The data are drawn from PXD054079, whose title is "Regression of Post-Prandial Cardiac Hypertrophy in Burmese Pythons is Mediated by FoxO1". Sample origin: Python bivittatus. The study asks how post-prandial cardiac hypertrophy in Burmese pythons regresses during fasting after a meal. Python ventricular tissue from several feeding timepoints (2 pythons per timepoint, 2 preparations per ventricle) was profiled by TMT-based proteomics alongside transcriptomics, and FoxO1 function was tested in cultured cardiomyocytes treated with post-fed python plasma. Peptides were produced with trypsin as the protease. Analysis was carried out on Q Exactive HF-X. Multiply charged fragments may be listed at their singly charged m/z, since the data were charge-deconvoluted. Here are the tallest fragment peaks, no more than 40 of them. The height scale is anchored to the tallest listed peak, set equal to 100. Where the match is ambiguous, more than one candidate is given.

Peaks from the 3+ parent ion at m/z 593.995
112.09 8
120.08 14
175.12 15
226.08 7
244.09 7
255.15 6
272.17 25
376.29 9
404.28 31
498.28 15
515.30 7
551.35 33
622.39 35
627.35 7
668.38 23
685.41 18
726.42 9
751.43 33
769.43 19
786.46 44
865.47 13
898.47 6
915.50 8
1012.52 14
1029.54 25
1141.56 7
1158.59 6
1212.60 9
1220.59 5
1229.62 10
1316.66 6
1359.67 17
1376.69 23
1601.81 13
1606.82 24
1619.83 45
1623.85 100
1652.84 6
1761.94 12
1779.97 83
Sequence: [TMTpro]-VFAENETGISRPR - confident
PTMs: a TMTpro tag on the N-terminus
Molecular formula: C71[13C]7H127N21[15N]2O24
Monoisotopic mass: 1778.9600 Da
Neutral mass: 1778.963 Da
Residues whose order the peaks leave open: G8-I9, S10-R11
What each peak is: 112.09 (imm R-17), 120.08 (imm F), 175.12 (y1), 226.08 (int. EN-18), 244.09 (int. EN), 255.15 (y2-17), 272.17 (y2), 376.29 (a1), 404.28 (b1), 498.28 (y4-17), 515.30 (y4), 551.35 (b2), 622.39 (b3), 668.38 (y6-17), 685.41 (y6), 751.43 (b4), 769.43 (y7-17), 786.46 (y7), 865.47 (b5), 898.47 (y8-17), 915.50 (y8), 1012.52 (y9-17), 1029.54 (y9), 1141.56 (y10-17), 1158.59 (y10), 1212.60 (y11-17), 1229.62 (y11), 1359.67 (y12-17), 1376.69 (y12), 1779.97 (prec)